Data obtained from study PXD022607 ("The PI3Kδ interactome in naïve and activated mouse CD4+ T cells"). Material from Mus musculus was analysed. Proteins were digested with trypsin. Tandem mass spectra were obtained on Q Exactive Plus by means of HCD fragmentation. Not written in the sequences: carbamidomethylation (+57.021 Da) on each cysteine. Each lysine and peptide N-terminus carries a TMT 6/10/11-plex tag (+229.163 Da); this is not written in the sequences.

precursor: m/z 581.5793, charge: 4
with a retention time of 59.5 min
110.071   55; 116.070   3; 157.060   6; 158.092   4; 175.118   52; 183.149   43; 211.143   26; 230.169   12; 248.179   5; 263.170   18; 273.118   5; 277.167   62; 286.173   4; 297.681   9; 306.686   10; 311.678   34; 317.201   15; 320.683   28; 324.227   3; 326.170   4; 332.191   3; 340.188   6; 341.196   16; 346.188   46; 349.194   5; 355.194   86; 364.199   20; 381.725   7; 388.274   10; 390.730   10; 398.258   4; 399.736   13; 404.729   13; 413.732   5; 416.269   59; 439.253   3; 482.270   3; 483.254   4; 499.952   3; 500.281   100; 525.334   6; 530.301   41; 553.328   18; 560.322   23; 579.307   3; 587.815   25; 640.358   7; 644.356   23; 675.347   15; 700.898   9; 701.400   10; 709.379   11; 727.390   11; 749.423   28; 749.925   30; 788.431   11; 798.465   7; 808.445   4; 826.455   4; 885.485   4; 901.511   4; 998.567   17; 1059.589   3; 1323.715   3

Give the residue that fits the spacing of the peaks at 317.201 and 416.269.
Gap: 99.068 | Match: valine (V) | Residue mass: 99.068

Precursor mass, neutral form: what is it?
2322.288 Da, the result of (m/z minus 1.00728) times 4.

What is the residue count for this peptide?
17 residues long.

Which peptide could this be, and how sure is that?
SVHSSVPLLN[+0.9840]SKDPIDR
Match probability: 0.99
Runners-up: none close

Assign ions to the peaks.
175.118 is y1+, 500.281 is y4+, 1059.589 is y7+, 530.301 is y7++, 587.815 is y8++, 644.356 is y9++, 700.898 is y10++, 749.423 is y11++, 499.952 is y11+++, 317.201 is b1+, 416.269 is b2+, 553.328 is b3+, 277.167 is b3++, 640.358 is b4+, 320.683 is b4++, 727.390 is b5+, 364.199 is b5++, 826.455 is b6+, 413.732 is b6++, 158.092 is y1-NH3+, 273.118 is y2-NH3+, 482.270 is y4-H2O+, 483.254 is y4-NH3+, 579.307 is y8-NH3++, 398.258 is b2-H2O+, 311.678 is b4-H2O++, 709.379 is b5-H2O+, 355.194 is b5-H2O++, 808.445 is b6-H2O+, 404.729 is b6-H2O++, 388.274 is a2+, 525.334 is a3+, 798.465 is a6+, 183.149 is int PL-CO, 211.143 is int PL, 324.227 is int PLL, 326.170 is int DPI, 439.253 is int PLLN[+0.9840], 560.322 is int N[+0.9840]SK, 675.347 is int N[+0.9840]SKD, 110.071 is imm H, 230.169 is cleaved tag, 701.400 is y10++ 13C, 749.925 is y11++ 13C